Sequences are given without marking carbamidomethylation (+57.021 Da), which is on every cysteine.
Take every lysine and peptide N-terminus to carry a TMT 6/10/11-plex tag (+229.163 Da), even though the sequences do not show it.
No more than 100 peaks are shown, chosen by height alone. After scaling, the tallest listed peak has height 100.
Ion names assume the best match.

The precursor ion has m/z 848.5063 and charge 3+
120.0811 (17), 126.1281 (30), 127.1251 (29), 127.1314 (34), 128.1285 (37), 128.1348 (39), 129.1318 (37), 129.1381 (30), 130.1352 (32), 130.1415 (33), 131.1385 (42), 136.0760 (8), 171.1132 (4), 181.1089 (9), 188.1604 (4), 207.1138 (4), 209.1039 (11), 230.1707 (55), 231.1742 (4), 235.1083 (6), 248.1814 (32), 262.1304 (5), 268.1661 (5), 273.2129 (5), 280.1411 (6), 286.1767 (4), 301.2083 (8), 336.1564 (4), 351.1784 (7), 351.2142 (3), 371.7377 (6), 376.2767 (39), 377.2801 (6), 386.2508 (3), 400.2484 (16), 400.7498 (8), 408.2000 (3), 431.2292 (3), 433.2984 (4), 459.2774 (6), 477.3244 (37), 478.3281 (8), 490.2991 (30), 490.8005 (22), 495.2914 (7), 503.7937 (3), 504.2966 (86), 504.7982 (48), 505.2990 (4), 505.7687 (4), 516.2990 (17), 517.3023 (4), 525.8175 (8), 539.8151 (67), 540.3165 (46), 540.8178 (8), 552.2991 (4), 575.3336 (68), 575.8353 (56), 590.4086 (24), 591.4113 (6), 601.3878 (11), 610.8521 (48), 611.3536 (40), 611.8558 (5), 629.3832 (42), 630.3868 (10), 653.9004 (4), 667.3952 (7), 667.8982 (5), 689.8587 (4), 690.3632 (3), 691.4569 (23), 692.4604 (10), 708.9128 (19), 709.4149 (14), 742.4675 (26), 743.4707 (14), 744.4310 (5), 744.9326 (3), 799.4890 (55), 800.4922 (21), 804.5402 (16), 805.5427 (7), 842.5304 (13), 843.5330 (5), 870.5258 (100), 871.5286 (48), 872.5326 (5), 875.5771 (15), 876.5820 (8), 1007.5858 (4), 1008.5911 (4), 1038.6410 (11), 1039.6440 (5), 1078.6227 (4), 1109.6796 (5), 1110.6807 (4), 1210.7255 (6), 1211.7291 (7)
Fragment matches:
| m/z | ion |
|---|---|
| 376.2767 | y1 +K |
| 477.3244 | y2 +T |
| 590.4086 | y3 +L |
| 691.4569 | y4 +T |
| 804.5402 | y5 +L |
| 875.5771 | y6 +A |
| 1038.6410 | y7 +Y |
| 1109.6796 | y8 +A |
| 1210.7255 | y9 +T |
| 301.2083 | b1 +A |
| 459.2774 | b3 +SA |
| 516.2990 | b4 +G |
| 629.3832 | b5 +L |
| 742.4675 | b6 +L |
| 799.4890 | b7 +G |
| 870.5258 | b8 +A |
| 1007.5858 | b9 +H |
| 504.2966 | b9 2+ |
| 1078.6227 | b10 +A |
| 539.8151 | b10 2+ |
| 575.3336 | b11 2+ +A |
| 610.8521 | b12 2+ +A |
| 667.3952 | b13 2+ +I |
| 653.9004 | y10-NH3 2+ |
| 495.2914 | b9-H2O 2+ |
| 708.9128 | b14-H2O 2+ |
| 744.4310 | b15-H2O 2+ |
| 273.2129 | a1 |
| 601.3878 | a5 |
| 842.5304 | a8 |
| 171.1132 | internal GL |
| 181.1089 | internal AH-CO |
| 207.1138 | internal AY-CO |
| 209.1039 | internal AH |
| 235.1083 | internal AY |
| 268.1661 | internal AIT-H2O |
| 280.1411 | internal AHA |
| 286.1767 | internal AIT |
| 336.1564 | internal TAY |
| 351.1784 | internal AHAA |
| 136.0760 | imm(Y) |
| 230.1707 | intact tag |
| 126.1281 | reporter ion |
| 127.1251 | reporter ion |
| 127.1314 | reporter ion |
| 128.1285 | reporter ion |
| 128.1348 | reporter ion |
| 129.1318 | reporter ion |
| 129.1381 | reporter ion |
| 130.1352 | reporter ion |
| 130.1415 | reporter ion |
| 131.1385 | reporter ion |
| 231.1742 | intact tag M+1 |
| 377.2801 | y1 M+1 |
| 478.3281 | y2 M+1 |
| 504.7982 | b9 2+ M+1 |
| 505.2990 | b9 2+ M+2 |
| 517.3023 | b4 M+1 |
| 540.3165 | b10 2+ M+1 |
| 540.8178 | b10 2+ M+2 |
| 575.8353 | b11 2+ M+1 |
| 591.4113 | y3 M+1 |
| 611.3536 | b12 2+ M+1 |
| 611.8558 | b12 2+ M+2 |
| 630.3868 | b5 M+1 |
| 667.8982 | b13 2+ M+1 |
| 692.4604 | y4 M+1 |
| 709.4149 | b14-H2O 2+ M+1 |
| 743.4707 | b6 M+1 |
| 744.9326 | b15-H2O 2+ M+1 |
| 800.4922 | b7 M+1 |
| 805.5427 | y5 M+1 |
| 843.5330 | a8 M+1 |
| 871.5286 | b8 M+1 |
| 872.5326 | b8 M+2 |
| 876.5820 | y6 M+1 |
| 1008.5911 | b9 M+1 |
| 1039.6440 | y7 M+1 |
| 1110.6807 | y8 M+1 |
| 1211.7291 | y9 M+1 |
Peptide matches:
1. ASAGLLGAHAAAITAYALTLTK (confident, 99%)
PTMs: only the fixed ones
Formula: C110[13C]8H197N27[15N]2O32
Precursor mass error: +3.2 ppm
Explained intensity: 90%
Order taken from the database: S2-A3

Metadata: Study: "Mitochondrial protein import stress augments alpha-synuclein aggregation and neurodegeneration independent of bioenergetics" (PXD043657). The sample derives from Mus musculus. Sample details: material: spinal cord, Triton X-100 insoluble fraction; extract: 0.5% Triton X-100 insoluble fraction. Protease: trypsin. The instrument was Orbitrap Fusion Lumos.